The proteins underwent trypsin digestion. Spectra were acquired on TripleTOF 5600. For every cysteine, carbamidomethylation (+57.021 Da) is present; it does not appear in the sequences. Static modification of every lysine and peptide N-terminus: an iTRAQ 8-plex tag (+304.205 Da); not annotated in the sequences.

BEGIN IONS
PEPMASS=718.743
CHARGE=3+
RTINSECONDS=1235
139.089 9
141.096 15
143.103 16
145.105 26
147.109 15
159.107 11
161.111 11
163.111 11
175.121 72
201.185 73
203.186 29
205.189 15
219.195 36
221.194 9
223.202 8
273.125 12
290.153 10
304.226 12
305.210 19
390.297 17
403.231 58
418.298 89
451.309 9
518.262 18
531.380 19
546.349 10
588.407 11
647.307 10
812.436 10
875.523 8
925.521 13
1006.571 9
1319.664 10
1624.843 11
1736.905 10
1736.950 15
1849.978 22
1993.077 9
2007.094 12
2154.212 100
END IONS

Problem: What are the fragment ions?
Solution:
175.121,y1
290.153,y2
403.231,y3
518.262,y4
647.307,y5
812.436,y12++
1736.950,y13
418.298,b1
531.380,b2
588.407,b3
875.523,b6
273.125,y2-NH3

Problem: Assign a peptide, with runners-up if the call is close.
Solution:
1. LLGTGEVTKEDIDR (prob. 0.99)

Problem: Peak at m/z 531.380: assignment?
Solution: m/z: 531.380 | Ion: b2 | Description: the first 2 residues (LL), charge 1+